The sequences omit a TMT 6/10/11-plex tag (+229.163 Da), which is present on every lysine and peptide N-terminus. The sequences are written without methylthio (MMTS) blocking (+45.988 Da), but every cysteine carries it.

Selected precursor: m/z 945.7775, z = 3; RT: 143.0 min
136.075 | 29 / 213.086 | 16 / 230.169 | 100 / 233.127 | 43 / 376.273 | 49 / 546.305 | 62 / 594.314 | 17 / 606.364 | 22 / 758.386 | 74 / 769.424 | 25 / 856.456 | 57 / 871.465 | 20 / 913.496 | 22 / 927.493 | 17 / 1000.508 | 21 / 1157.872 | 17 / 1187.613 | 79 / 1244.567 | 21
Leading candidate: SGATPDIEEDEM[Oxidation]QPYASYTEK
Certainty: 0.99
Modifications: oxidation on M12 | Calculated mass: 2834.3210 Da | Precursor mass error: -3.6 ppm | Intensity explained: 88% | Backbone bonds with an ion: 11 of 20 | Protein match: Cell surface glycoprotein CD200 receptor 1 (Cd200r1, Q9ES58) | Protein positions: 273-293 | Observed mass: 2834.311 Da | Order not shown by the fragments: S1-T4, P5-D6, E9-D10, E11-Q13, P14-Y15, T19-E20
Identified fragments: {"376.273": "y1", "606.364": "y3", "769.424": "y4", "856.456": "y5", "927.493": "y6", "1187.613": "y8", "594.314": "y8 2+", "546.305": "b4", "758.386": "b6", "871.465": "b7", "1000.508": "b8", "1244.567": "b10", "213.086": "internal PD", "136.075": "imm(Y)", "230.169": "intact tag"}

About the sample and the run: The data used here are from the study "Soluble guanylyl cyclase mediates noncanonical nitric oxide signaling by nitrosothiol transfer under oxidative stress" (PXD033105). Species in the dataset: Mus musculus and Rattus norvegicus. Protease for the digest: trypsin. The mass spectrometer was Q Exactive HF.